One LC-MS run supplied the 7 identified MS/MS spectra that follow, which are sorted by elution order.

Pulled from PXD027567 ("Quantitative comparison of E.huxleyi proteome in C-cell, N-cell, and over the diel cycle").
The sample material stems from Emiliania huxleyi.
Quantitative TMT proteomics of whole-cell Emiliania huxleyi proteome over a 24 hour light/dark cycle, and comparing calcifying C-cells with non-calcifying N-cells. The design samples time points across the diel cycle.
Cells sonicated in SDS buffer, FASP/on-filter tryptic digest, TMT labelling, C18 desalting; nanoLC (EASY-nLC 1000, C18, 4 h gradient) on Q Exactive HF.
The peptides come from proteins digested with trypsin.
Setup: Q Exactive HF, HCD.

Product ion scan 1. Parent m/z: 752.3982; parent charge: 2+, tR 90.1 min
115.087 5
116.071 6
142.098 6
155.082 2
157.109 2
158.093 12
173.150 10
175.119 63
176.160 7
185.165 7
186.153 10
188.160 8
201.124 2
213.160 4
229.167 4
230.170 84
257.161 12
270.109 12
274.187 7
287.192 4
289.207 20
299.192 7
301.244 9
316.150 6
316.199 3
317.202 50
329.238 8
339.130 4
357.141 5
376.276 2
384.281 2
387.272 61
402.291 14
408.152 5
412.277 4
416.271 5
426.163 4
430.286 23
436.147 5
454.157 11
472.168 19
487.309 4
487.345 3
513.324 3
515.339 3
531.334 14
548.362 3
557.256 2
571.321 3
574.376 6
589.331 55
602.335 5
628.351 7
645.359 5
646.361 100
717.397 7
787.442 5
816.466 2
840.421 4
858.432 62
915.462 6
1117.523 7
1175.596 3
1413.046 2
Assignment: (+229.16)-SITDPGDSDIVR (prob. 0.99)
Chemical formula: C60[13C]4H107N16[15N]O24; Monoisotopic mass: 1502.7779 Da; Mass error: +2.6 ppm; Share of listed intensity explained: 79%
Assigned peaks: b4 at 646.361 | tag ion at 230.170 | y1 at 175.119 | y8 at 858.432 | y3 at 387.272 | y5 at 589.331 | b1 at 317.202 | b2 at 430.286 | a1 at 289.207 | internal PGDSD at 472.168 | a2 at 402.291 | b3 at 531.334 | y2-NH3 at 257.161 | internal DPG at 270.109 | y1-NH3 at 158.093 | y2 at 274.187 | b9 at 1117.523 | b4-H2O at 628.351 | internal IV-CO at 185.165 | internal SDI at 316.150 | b7 at 915.462 | internal PGDS at 357.141 | y8-H2O at 840.421 | internal IV at 213.160 | b2-H2O at 412.277 | b3-H2O at 513.324 | y5-H2O at 571.321 | internal PG at 155.082 | y1-H2O at 157.109

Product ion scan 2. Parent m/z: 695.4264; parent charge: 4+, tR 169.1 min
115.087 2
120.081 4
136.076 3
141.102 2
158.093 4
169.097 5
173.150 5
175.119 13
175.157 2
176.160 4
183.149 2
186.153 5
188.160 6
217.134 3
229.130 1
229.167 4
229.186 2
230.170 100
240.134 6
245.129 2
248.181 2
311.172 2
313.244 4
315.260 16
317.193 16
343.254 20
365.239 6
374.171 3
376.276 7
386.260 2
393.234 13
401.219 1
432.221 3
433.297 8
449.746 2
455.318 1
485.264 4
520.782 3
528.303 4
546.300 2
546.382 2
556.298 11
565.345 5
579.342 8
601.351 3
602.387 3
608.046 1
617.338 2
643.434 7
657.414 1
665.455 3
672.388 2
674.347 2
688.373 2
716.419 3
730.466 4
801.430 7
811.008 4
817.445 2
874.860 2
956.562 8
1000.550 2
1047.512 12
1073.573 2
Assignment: (+229.16)-YYPFK(+229.16)PPIK(+229.16)PESPLGK(+229.16) with an M+1 precursor (prob. 0.99)
Chemical formula: C124[13C]16H217N23[15N]4O30; Monoisotopic mass: 2776.6703 Da; Share of listed intensity explained: 51%
Assigned peaks: tag ion at 230.170 | b1 at 393.234 | b2 at 556.298 | y2 at 433.297 | b5^2 at 579.342 | y7 at 956.562 | y1 at 376.276 | y4 at 643.434 | a1 at 365.239 | F immonium at 120.081 | a2 at 528.303 | y5 at 730.466 | y11^2 at 811.008 | Y immonium at 136.076 | internal PFK(+229.16) at 602.387 | internal K(+229.16)PPI at 665.455 | y3 at 546.382 | b9^3 at 608.046 | y8^2 at 657.414

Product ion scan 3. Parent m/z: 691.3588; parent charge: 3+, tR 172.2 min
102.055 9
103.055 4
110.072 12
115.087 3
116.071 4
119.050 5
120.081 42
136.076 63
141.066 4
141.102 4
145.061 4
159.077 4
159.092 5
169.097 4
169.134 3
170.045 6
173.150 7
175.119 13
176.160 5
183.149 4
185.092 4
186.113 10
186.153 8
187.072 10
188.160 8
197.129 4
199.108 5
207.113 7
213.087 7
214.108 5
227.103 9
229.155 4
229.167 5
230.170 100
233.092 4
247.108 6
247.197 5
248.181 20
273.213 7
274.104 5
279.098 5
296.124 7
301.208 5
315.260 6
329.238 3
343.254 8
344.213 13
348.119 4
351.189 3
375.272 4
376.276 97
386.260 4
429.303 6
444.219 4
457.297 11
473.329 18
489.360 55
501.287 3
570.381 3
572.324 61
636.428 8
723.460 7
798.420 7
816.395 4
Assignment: (+229.16)-NIDPESGEYDSFLK(+229.16) (prob. 0.99)
Chemical formula: C87[13C]8H144N18[15N]2O31; Monoisotopic mass: 2071.0515 Da; Mass error: +1.5 ppm; Share of listed intensity explained: 68%
Assigned peaks: tag ion at 230.170 | y1 at 376.276 | Y immonium at 136.076 | b3 at 572.324 | y2 at 489.360 | F immonium at 120.081 | b1 at 344.213 | b2 at 457.297 | internal GE at 187.072 | E immonium at 102.055 | internal PE at 227.103 | y3 at 636.428 | internal DP at 213.087 | y4 at 723.460 | b5 at 798.420 | a2 at 429.303 | internal PE-CO at 199.108 | internal YD at 279.098 | internal ESG at 274.104 | internal GE-CO at 159.077 | internal SG at 145.061 | internal DP-CO at 185.092

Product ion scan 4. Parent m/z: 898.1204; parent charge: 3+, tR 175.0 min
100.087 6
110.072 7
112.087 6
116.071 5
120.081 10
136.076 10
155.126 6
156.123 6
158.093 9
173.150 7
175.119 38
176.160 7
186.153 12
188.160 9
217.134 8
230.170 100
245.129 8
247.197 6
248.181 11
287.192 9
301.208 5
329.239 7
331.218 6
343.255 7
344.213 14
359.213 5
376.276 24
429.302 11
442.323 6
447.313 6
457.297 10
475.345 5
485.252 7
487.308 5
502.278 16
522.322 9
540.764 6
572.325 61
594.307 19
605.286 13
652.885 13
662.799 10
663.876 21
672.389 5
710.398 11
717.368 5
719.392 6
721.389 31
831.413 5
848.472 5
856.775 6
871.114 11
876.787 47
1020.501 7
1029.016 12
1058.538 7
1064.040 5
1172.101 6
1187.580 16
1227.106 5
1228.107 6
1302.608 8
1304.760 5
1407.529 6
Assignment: (+229.16)-GGLDFLK(+229.16)DDENINSQPFM(+15.99)R + a sodium ion in place of a proton (+21.982 Da) (site open) (prob. 0.85); or another sequence or form (prob. 0.15)
Assigned peaks: tag ion at 230.170 | b4 at 572.325 | parent-CH4SO^3 at 876.787 | y1 at 175.119 | y4-CH4SO at 502.278 | b2 at 344.213 | b8^2 at 652.885 | a3 at 429.302 | b9^2 at 710.398 | F immonium at 120.081 | b3 at 457.297 | b1 at 287.192 | y1-NH3 at 158.093 | y9-CH4SO at 1058.538 | R-NH3 immonium at 112.087 | b5 at 719.392 | b8 at 1304.760 | y7-CH4SO at 831.413 | y6-CH4SO at 717.368 | b15^2 at 1064.040

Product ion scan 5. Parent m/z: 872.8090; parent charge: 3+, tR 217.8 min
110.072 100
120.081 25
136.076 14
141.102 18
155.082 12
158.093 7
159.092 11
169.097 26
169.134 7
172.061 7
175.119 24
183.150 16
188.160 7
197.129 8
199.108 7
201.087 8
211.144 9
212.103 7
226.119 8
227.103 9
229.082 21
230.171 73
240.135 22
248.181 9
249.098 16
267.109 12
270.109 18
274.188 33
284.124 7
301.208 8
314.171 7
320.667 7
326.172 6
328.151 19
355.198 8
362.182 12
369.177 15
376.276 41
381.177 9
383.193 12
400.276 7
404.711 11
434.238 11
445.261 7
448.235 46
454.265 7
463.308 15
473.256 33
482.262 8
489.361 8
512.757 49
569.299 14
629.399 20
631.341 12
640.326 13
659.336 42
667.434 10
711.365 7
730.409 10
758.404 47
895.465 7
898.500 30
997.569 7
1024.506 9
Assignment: (+229.16)-GGEWVHELPAAELVPGDIIEVR with an M+1 precursor (prob. 0.99)
Chemical formula: C116[13C]4H188N29[15N]O35; Monoisotopic mass: 2614.3958 Da; Share of listed intensity explained: 71%
Assigned peaks: H immonium at 110.072 | tag ion at 230.171 | b7^2 at 512.757 | b5 at 758.404 | b6^2 at 448.235 | b4 at 659.336 | b3 at 473.256 | y2 at 274.188 | y8 at 898.500 | internal PA at 169.097 | y1 at 175.119 | internal PAA at 240.135 | y5 at 629.399 | internal PGD at 270.109 | internal PA-CO at 141.102 | internal LP-CO at 183.150 | internal HE-H2O at 249.098 | internal PAAE at 369.177 | b8^2 at 569.299 | a4 at 631.341 | internal HE at 267.109 | internal PGDI at 383.193 | internal PG at 155.082 | W immonium at 159.092 | a5 at 730.409 | b7 at 1024.506 | internal LP at 211.144 | internal PAAEL at 482.262 | internal AE at 201.087 | internal VP at 197.129 | internal VP-CO at 169.134 | a3 at 445.261 | internal AEL at 314.171 | y9 at 997.569 | y1-NH3 at 158.093 | b6 at 895.465

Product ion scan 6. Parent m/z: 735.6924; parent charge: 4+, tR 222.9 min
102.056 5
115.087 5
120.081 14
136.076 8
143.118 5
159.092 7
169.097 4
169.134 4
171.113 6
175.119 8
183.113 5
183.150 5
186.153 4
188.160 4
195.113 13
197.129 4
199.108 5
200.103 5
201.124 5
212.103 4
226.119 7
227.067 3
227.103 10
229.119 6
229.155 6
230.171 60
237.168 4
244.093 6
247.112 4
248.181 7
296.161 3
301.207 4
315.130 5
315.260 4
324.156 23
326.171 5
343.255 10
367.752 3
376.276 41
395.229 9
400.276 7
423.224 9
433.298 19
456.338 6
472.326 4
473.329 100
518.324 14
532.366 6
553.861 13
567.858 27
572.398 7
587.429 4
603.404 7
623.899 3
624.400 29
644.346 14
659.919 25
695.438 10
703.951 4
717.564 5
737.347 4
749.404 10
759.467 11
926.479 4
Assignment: (+229.16)-K(+229.16)FPFGVLAAQPPEVAQDLVPK(+229.16) with an M+1 precursor (prob. 0.99)
Chemical formula: C131[13C]12H227N28[15N]3O34; Monoisotopic mass: 2937.7300 Da; Share of listed intensity explained: 69%
Assigned peaks: y2 at 473.329 | tag ion at 230.171 | y1 at 376.276 | b7^2 at 624.400 | b6^2 at 567.858 | b8^2 at 659.919 | internal PPE at 324.156 | b5^2 at 518.324 | F immonium at 120.081 | internal PP at 195.113 | b10^2 at 759.467 | b9^2 at 695.438 | internal PE at 227.103 | internal PPEV at 423.224 | y3 at 572.398 | internal QP at 226.119 | internal EV at 229.119 | internal QD at 244.093 | internal VA at 171.113 | internal EV-CO at 201.124 | internal PEV at 326.171 | internal PE-CO at 199.108 | internal AQ at 200.103 | E immonium at 102.056 | internal AQD at 315.130 | internal VA-CO at 143.118 | y2^2 at 237.168 | b1 at 587.429 | internal VP-CO at 169.134 | internal VP at 197.129 | b2^2 at 367.752

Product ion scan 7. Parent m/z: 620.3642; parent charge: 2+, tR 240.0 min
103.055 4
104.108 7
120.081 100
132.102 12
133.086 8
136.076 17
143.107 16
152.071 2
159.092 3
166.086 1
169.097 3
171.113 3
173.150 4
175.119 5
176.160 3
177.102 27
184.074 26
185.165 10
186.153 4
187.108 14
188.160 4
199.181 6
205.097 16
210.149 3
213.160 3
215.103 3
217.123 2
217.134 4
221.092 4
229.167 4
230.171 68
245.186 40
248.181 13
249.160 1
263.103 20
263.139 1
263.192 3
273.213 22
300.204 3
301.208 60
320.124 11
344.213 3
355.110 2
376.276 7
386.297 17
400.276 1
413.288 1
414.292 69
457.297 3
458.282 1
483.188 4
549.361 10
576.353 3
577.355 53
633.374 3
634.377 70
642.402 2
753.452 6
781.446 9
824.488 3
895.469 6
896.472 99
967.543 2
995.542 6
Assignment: (+229.16)-ALYGFDVLL (prob. 0.99)
Chemical formula: C58[13C]4H95N10[15N]O15; Monoisotopic mass: 1238.7114 Da; Mass error: +2.0 ppm; Share of listed intensity explained: 82%
Assigned peaks: F immonium at 120.081 | b6 at 896.472 | b4 at 634.377 | b2 at 414.292 | tag ion at 230.171 | b1 at 301.208 | b3 at 577.355 | y2 at 245.186 | internal GF-CO at 177.102 | a1 at 273.213 | internal FD at 263.103 | a2 at 386.297 | Y immonium at 136.076 | internal GF at 205.097 | internal DV-CO at 187.108 | y1 at 132.102 | internal GFD at 320.124 | a3 at 549.361 | internal VL-CO at 185.165 | b5 at 781.446 | a5 at 753.452 | b7 at 995.542 | internal YG at 221.092 | internal YGFD at 483.188 | internal VL at 213.160 | internal DV at 215.103 | a7 at 967.543